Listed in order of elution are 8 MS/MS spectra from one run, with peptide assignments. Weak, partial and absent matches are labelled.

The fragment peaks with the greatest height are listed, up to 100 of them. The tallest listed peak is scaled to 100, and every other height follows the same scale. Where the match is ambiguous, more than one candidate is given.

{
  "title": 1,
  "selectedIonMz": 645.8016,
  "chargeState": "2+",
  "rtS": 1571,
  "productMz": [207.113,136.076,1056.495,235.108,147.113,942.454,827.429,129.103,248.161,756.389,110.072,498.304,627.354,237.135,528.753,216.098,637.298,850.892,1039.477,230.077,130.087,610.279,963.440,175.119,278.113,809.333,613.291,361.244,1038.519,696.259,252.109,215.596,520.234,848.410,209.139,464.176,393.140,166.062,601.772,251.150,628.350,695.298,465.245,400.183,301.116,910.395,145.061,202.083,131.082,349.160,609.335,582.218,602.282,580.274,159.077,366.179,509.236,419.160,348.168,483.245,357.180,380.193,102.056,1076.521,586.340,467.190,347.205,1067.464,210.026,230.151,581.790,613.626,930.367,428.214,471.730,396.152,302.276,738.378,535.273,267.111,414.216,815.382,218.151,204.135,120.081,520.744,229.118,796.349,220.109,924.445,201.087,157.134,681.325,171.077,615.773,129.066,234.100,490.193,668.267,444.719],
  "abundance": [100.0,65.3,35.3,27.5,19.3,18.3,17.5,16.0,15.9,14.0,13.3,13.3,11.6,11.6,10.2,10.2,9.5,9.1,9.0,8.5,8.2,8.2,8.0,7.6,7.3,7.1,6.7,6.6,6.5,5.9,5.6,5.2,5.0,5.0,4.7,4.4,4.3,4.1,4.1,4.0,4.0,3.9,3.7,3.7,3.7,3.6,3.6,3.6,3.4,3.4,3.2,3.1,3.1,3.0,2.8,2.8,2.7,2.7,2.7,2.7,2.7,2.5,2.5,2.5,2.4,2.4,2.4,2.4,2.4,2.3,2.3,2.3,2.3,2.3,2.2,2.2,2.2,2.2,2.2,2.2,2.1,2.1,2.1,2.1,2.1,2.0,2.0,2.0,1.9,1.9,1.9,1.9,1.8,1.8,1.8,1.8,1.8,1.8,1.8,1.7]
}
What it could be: {"AYNDAQ[+0.9840]EHLTK": 0.99}
Fragment matches: 207.113 a2, 136.076 imm Y, 1056.495 y9, 235.108 b2, 147.113 y1, 942.454 y8, 827.429 y7, 129.103 y1-H2O, 248.161 y2, 756.389 y6, 110.072 imm H, 498.304 y4, 528.753 y9++, 1039.477 y9-NH3, 230.077 int(ND), 130.087 y1-NH3, 610.279 y10++, 278.113 int(YN), 361.244 y3, 520.234 y9-NH3++, 464.176 b4, 393.140 int(YND), 601.772 y10-NH3++, 251.150 int(HL), 301.116 int(NDA), 202.083 int(ND-CO), 609.335 y5-H2O, 509.236 int(Q[+0.9840]EHL), 380.193 int(EHL), 102.056 imm E, 467.190 int(AQ[+0.9840]EH), 230.151 y2-H2O, 930.367 b8, 471.730 y8++, 396.152 int(Q[+0.9840]EH), 738.378 y6-H2O, 267.111 int(EH), 414.216 y7++, 924.445 y8-H2O, 201.087 int(AQ[+0.9840])

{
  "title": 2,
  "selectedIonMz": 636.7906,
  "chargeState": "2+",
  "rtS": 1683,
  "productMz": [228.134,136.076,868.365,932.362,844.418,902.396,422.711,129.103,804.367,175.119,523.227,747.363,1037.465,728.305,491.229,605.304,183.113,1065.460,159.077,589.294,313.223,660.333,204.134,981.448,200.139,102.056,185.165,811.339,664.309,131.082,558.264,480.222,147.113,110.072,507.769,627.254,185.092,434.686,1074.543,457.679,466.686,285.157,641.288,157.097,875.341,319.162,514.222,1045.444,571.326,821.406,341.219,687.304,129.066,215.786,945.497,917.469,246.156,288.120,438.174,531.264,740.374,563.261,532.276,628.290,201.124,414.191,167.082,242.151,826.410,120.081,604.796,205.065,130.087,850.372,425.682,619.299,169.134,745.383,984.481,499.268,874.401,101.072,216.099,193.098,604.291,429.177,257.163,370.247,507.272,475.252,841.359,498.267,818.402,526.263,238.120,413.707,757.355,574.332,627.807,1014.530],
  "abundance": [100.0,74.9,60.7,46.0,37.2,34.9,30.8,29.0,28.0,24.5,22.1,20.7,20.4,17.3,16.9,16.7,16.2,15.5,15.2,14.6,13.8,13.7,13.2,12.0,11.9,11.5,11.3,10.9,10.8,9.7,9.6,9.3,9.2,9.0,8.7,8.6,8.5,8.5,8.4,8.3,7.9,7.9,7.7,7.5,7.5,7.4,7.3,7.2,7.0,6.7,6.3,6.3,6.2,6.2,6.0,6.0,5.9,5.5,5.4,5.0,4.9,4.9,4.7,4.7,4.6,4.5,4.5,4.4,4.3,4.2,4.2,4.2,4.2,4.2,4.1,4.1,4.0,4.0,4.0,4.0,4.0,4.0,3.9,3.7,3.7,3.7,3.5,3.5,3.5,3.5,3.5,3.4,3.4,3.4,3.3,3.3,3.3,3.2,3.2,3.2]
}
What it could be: {"AGVIGM[+15.9949]TM[+31.9898]SMAR": 0.45, "AGVIGM[+15.9949]TMSM[+31.9898]AR": 0.40}
Fragment matches for the first candidate: 228.134 b3, 868.365 y8-CH4SO, 932.362 y8, 175.119 y1, 523.227 y9++, 728.305 y6, 491.229 y9-CH4SO++, 313.223 a4, 981.448 y9-CH4SO, 200.139 a3, 811.339 y7-CH4SO, 627.254 y5, 434.686 y8-CH4SO++, 457.679 y8-H2O++, 466.686 y8++, 875.341 y7, 514.222 y9-H2O++, 1045.444 y9, 341.219 b4, 129.066 b2, 246.156 y2, 438.174 y7++, 604.796 parent-CH4SO++, 101.072 a2

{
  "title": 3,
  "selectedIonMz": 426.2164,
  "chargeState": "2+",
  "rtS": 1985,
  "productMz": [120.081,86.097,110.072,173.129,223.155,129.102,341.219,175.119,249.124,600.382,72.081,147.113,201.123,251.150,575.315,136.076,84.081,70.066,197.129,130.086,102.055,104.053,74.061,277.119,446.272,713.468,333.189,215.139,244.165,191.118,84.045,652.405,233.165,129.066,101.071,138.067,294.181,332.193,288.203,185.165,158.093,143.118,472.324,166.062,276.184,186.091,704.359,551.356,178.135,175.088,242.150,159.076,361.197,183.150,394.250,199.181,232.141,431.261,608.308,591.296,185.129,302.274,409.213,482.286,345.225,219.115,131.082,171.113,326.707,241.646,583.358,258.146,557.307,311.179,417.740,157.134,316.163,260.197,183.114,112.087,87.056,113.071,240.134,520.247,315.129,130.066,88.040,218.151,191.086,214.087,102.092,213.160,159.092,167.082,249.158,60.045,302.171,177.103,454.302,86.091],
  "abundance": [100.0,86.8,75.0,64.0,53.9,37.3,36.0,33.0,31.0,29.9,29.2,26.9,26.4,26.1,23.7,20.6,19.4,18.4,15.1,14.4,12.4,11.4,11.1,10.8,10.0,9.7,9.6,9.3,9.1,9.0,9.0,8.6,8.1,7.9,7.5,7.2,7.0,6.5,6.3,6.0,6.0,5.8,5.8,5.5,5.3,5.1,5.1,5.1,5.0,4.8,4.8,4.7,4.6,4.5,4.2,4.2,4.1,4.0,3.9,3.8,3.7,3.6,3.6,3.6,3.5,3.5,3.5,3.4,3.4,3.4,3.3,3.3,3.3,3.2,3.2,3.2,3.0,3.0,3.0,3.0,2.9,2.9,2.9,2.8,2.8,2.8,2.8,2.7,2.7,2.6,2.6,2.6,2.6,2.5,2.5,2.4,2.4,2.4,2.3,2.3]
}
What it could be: {"FEELTGR": 0.75, "FEELSAR": 0.15}
Fragment matches for the first candidate: 120.081 imm F, 86.097 imm L/I, 175.119 y1, 249.124 a2, 575.315 y5, 102.055 imm E, 74.061 imm T, 277.119 b2, 446.272 y4, 333.189 y3, 84.045 imm E-H2O, 158.093 y1-NH3, 704.359 y6, 232.141 y2, 557.307 y5-H2O, 316.163 y3-NH3, 112.087 imm R-NH3

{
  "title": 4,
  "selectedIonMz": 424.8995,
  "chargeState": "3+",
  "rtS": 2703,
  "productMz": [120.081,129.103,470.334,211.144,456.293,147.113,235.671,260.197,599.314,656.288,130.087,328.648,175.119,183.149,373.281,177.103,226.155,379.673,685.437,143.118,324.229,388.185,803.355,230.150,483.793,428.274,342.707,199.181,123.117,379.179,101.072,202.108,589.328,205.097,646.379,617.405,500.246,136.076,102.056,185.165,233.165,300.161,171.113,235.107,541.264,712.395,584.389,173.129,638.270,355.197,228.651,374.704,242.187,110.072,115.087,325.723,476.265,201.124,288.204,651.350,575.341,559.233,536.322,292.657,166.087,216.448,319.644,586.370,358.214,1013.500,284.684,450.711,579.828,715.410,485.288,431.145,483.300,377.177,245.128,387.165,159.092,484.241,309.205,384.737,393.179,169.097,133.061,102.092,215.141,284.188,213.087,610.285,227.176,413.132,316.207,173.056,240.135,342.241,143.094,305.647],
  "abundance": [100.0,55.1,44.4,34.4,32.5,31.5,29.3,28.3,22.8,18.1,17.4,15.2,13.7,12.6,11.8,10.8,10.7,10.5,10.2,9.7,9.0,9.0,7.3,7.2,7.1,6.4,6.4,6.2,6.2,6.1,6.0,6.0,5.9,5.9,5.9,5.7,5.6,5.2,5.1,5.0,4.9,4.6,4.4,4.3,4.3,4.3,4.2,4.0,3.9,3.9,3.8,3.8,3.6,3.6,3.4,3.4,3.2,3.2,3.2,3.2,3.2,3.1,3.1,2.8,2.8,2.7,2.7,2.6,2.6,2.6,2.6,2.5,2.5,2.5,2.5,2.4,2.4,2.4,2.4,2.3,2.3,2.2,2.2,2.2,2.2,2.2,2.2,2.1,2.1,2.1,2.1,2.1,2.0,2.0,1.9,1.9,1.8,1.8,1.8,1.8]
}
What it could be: {"PKEEGDFPLIK": 0.99}
Fragment matches: 120.081 imm F, 129.103 y1-H2O, 470.334 y4, 211.144 int(PL), 147.113 y1, 235.671 y4++, 260.197 y2, 656.288 b6, 130.087 y1-NH3, 328.648 b6++, 183.149 int(PL-CO), 373.281 y3, 226.155 b2, 324.229 int(PLI), 803.355 b7, 199.181 int(LI-CO), 617.405 y5, 102.056 imm E, 541.264 b5, 355.197 b3, 242.187 y2-H2O, 319.644 b6-H2O++, 358.214 int(FPL), 1013.500 b9, 450.711 b8++, 715.410 y6-NH3, 245.128 int(FP), 484.241 b4, 309.205 y5++, 393.179 b7-H2O++, 169.097 b3-H2O++, 227.176 int(LI), 173.056 int(GD)

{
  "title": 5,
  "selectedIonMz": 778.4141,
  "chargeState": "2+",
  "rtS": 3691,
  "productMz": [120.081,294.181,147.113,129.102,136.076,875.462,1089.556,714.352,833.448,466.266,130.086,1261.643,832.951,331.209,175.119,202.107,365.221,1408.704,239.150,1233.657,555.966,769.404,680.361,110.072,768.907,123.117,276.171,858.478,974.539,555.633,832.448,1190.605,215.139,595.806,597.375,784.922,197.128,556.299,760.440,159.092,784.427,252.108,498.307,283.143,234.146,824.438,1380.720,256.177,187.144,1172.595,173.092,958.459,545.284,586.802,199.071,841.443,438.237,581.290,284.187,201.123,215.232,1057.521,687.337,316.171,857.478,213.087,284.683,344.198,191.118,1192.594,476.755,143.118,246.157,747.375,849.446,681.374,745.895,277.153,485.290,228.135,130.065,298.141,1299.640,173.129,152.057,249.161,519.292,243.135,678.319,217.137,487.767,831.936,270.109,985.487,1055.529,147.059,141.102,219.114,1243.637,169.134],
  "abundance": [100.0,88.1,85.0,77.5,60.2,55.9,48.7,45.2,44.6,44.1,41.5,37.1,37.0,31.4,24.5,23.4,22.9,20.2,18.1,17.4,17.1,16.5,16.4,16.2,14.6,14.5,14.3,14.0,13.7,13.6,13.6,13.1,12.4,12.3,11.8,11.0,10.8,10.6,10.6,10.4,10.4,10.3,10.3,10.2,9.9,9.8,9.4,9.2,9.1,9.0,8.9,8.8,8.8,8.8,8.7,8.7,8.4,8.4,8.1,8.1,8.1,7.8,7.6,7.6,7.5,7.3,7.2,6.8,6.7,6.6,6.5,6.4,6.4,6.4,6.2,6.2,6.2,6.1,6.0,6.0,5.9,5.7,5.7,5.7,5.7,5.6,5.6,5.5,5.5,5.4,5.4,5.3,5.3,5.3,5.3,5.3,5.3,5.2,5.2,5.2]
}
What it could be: {"VRLEVYDVDTAFK at M+1": 0.99}
Fragment matches: 120.081 imm F, 294.181 y2, 147.113 y1, 129.102 y1-H2O, 136.076 imm Y, 875.462 b7, 1089.556 b9, 466.266 y4, 130.086 y1-NH3, 1261.643 b11, 365.221 y3, 1408.704 b12, 239.150 b2-NH3, 769.404 parent-NH3++, 680.361 y6, 768.907 parent-H2O++, 276.171 y2-H2O, 974.539 b8, 1190.605 b10, 215.139 int(LE-CO), 595.806 b10++, 597.375 b5, 760.440 b6, 498.307 b4, 1380.720 a12, 256.177 b2, 1172.595 b10-H2O, 173.092 int(TA), 958.459 y8, 545.284 b9++, 586.802 b10-H2O++, 438.237 b7++, 581.290 y5, 1057.521 y9, 191.118 int(AF-CO), 277.153 y2-NH3, 1299.640 y11, 243.135 int(LE), 487.767 b8++, 219.114 int(AF), 1243.637 b11-H2O

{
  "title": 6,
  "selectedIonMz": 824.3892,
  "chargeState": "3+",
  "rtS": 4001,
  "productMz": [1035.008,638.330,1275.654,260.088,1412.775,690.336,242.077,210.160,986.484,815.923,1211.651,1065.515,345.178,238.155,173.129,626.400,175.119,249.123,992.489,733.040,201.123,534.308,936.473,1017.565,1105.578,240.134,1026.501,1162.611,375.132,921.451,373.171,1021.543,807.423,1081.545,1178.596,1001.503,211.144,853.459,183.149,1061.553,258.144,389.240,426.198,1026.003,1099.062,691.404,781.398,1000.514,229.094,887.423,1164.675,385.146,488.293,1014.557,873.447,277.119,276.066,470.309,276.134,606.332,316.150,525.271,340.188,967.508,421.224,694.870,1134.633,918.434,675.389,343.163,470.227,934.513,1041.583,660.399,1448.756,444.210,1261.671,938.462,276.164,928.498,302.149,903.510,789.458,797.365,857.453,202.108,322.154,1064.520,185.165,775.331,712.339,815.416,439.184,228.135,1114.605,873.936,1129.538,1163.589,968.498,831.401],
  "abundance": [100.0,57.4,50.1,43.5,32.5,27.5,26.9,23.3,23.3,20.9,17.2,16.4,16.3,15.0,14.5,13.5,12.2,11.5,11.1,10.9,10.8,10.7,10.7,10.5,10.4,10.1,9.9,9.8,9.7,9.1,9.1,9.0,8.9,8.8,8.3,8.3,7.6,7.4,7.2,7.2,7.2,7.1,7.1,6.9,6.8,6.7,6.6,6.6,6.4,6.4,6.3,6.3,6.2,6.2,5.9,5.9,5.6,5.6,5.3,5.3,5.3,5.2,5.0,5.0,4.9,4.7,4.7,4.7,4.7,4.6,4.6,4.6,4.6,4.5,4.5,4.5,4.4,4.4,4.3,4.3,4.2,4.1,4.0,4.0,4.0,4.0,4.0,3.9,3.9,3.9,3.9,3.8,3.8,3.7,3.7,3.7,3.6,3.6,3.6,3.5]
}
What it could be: {"ATFQSNSGPGN[+0.9840]GGTINNYGVLVM[+15.9949]R": 0.75}
Fragment matches: 626.400 y6-CH4SO, 175.119 y1, 534.308 y4, 1081.545 y9, 853.459 y7, 470.309 y4-CH4SO, 967.508 y8, 421.224 y3, 302.149 b3-H2O, 903.510 y8-CH4SO, 789.458 y7-CH4SO, 322.154 y2, 1064.520 y9-NH3, 775.331 b8-H2O, 831.401 y16-NH3++

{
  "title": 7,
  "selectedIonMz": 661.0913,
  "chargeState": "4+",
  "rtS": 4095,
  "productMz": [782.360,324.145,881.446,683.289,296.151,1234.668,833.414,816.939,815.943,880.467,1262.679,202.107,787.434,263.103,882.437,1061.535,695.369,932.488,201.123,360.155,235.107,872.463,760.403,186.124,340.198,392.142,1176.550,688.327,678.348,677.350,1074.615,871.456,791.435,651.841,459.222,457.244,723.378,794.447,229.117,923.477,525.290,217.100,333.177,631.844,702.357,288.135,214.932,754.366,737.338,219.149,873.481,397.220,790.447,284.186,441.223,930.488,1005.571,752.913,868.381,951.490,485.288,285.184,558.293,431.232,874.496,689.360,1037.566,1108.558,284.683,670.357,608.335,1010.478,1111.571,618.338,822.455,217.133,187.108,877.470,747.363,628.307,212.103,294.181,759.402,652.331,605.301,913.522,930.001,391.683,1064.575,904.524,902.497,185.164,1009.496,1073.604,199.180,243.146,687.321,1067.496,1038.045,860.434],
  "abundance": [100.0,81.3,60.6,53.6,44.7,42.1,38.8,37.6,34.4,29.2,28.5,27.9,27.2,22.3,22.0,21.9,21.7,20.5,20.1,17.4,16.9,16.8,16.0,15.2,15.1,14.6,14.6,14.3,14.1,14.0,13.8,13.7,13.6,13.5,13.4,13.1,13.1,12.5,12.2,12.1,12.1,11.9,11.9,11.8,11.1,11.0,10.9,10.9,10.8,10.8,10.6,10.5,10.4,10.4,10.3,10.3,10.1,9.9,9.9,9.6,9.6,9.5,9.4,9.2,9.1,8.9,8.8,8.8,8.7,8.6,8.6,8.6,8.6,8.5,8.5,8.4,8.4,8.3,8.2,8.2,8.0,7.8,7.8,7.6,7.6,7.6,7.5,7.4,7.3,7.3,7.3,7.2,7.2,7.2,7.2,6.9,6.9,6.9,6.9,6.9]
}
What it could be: {"HWPFDVVEGPGGKPTIEVSFKGEK at M+1": 0.99}
Fragment matches: 782.360 b6, 324.145 b2, 881.446 b7, 683.289 b5, 296.151 a2, 1234.668 y11, 815.943 y16++, 880.467 y17++, 787.434 y15++, 263.103 int(FD), 695.369 y6, 201.123 int(VE-CO), 360.155 int(PFD), 235.107 int(SF), 186.124 int(GK), 340.198 int(PGGK), 678.348 b19+++, 677.350 y6-H2O, 871.456 y17-H2O++, 459.222 int(PFDV), 794.447 y7, 229.117 int(VE), 923.477 y8, 525.290 y15+++, 333.177 y3, 754.366 a6, 441.223 b7++, 558.293 int(PFDVV), 608.335 y5, 1010.478 b8, 187.108 int(VS), 212.103 int(GPG), 930.001 y18++, 391.683 b6++, 243.146 int(GGK), 1067.496 b9

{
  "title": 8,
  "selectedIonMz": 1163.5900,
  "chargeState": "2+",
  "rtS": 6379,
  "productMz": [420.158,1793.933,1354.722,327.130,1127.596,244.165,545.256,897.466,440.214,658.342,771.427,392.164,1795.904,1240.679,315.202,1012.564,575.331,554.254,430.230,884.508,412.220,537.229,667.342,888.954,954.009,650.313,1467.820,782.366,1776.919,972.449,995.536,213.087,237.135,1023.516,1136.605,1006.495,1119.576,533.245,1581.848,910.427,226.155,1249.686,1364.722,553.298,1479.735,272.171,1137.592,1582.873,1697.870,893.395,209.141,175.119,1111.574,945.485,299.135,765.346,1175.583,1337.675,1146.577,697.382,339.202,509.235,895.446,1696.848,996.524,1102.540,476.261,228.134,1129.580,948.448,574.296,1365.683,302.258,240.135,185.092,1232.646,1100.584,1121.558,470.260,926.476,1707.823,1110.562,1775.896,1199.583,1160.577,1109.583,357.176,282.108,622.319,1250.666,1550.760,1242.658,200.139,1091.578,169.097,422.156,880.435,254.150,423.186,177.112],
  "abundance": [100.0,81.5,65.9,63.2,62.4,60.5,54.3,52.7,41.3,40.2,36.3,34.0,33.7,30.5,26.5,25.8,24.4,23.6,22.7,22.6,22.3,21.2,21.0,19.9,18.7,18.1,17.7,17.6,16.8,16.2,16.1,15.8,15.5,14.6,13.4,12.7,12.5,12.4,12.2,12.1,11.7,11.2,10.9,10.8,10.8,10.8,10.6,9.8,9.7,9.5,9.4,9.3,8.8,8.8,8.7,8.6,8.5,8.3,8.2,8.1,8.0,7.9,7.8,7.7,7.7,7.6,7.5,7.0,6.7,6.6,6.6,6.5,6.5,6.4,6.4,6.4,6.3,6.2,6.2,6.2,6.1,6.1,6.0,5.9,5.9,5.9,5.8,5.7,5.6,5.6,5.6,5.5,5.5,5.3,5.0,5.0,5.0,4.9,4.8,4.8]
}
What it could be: {"C[+39.9949]YILPDNLNLDQLLIDDAPK": 0.70}
Fragment matches: 420.158 b3, 1793.933 y16, 1354.722 y12, 327.130 int(PDN), 1127.596 y10, 244.165 y2, 545.256 y5, 897.466 y16++, 440.214 int(LPDN), 658.342 y6, 771.427 y7, 392.164 a3, 1240.679 y11, 315.202 y3, 1012.564 y9, 554.254 int(PDNLN), 430.230 y4, 884.508 y8, 412.220 y4-H2O, 667.342 int(PDNLNL), 888.954 y16-NH3++, 954.009 y17++, 972.449 b8, 995.536 y9-NH3, 213.087 int(PD), 533.245 b4, 1581.848 y14, 226.155 y2-H2O, 228.134 int(NL), 185.092 int(PD-CO), 470.260 int(LDQL), 1110.562 y10-NH3, 1199.583 b10, 1109.583 y10-H2O, 357.176 int(LDQ), 200.139 int(NL-CO), 169.097 int(AP)

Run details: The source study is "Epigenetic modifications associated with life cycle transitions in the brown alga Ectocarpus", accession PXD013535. The sample derives from Ectocarpus siliculosus. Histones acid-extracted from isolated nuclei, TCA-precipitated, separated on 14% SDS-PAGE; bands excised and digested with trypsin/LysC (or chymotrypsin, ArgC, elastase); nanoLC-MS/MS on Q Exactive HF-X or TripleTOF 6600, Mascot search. Recorded for this sample: strain: Ec32; material: histones from isolated nuclei; extract: acid-extracted histones, SDS-PAGE gel band, protease digest. Digested with trypsin. The measurements used Q Exactive HF-X as the mass spectrometer and HCD for fragmentation.